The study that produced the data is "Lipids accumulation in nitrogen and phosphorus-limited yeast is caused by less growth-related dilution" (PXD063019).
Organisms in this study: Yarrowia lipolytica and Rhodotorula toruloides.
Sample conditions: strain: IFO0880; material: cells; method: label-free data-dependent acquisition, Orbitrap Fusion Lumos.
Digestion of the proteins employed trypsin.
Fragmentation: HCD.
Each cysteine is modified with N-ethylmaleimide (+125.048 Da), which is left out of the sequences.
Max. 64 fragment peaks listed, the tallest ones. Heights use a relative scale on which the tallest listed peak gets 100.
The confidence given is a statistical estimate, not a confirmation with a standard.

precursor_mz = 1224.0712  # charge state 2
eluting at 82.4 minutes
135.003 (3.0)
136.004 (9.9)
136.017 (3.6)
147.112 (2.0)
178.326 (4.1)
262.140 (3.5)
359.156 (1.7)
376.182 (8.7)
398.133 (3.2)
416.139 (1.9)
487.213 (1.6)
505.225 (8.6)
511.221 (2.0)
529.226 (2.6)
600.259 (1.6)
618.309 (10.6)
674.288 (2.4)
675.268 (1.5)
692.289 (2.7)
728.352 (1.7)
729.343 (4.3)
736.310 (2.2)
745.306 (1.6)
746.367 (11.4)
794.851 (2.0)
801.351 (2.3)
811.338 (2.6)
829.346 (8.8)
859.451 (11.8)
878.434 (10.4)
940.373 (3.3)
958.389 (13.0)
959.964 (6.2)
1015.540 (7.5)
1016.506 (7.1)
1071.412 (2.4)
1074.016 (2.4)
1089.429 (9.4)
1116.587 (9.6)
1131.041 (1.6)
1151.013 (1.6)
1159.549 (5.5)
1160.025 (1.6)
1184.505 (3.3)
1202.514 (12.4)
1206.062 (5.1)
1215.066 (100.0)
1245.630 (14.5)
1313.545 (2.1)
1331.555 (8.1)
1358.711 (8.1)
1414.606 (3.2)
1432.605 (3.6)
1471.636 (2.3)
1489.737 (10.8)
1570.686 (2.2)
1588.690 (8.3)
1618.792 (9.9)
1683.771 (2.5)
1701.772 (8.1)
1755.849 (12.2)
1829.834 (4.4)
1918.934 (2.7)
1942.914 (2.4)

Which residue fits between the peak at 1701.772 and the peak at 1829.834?
A difference of 128.062 is observed; it matches glutamine (Q), residue mass 128.059.

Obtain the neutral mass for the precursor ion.
2446.128 Da, calculated as (m/z − 1.00728) × 2.

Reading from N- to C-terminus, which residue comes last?
It is lysine (K).

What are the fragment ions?
147.112 y(1), 262.140 y(2), 359.156 y(3)-NH3, 376.182 y(3), 398.133 b(4)-H2O, 416.139 b(4), 487.213 y(4)-H2O, 505.225 y(4), 529.226 b(5), 618.309 y(5), 692.289 b(6), 728.352 y(6)-H2O, 729.343 y(6)-NH3, 736.310 b(13)-H2O²⁺, 746.367 y(6), 794.851 b(14)²⁺, 801.351 a(7), 811.338 b(7)-H2O, 829.346 b(7), 859.451 y(7), 878.434 y(15)²⁺, 940.373 b(8)-H2O, 958.389 b(8), 959.964 y(16)²⁺, 1015.540 y(9), 1016.506 y(17)²⁺, 1071.412 b(9)-H2O, 1074.016 y(18)²⁺, 1089.429 b(9), 1116.587 y(10), 1131.041 y(19)²⁺, 1151.013 b(20)²⁺, 1159.549 y(20)²⁺, 1184.505 b(10)-H2O, 1202.514 b(10), 1215.066 prec-H2O²⁺, 1245.630 y(11), 1313.545 b(11)-H2O, 1331.555 b(11), 1358.711 y(12), 1432.605 b(12), 1570.686 b(14)-H2O, 1588.690 b(14), 1618.792 y(14), 1683.771 b(15)-H2O, 1701.772 b(15), 1755.849 y(15), 1829.834 b(16), 1918.934 y(16), 1942.914 b(17)

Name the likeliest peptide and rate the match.
#1 EGNDLYHEMIETGVIQLENDK	99%

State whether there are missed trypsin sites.
Missed sites: 0.